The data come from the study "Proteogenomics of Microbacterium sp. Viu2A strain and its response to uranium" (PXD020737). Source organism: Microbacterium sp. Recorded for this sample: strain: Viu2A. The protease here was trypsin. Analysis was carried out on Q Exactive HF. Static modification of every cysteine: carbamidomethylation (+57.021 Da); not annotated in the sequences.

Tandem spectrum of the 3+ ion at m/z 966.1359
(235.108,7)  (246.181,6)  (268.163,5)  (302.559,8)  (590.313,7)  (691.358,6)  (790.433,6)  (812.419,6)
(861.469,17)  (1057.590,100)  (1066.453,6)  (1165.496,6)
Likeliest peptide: YAESLDCVQVNSDGSTIPVAVTASGEVK
Probability correct: 0.90
Elemental formula: C122H198N32O47S
Calculated monoisotopic mass: 2895.3808 Da
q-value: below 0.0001
Protein match: Isopeptide-forming domain-containing fimbrial protein (NMQ05_00730, A0ACD4B607)
Measured neutral mass: 2895.386 Da
Peak identities: 246.181 y2 +VK, 590.313 y6, 691.358 y7 +T, 790.433 y8 +V, 861.469 y9 +A, 1057.590 y11 +PV, 235.108 b2 +YA, 1066.453 b9, 268.163 internal-PVA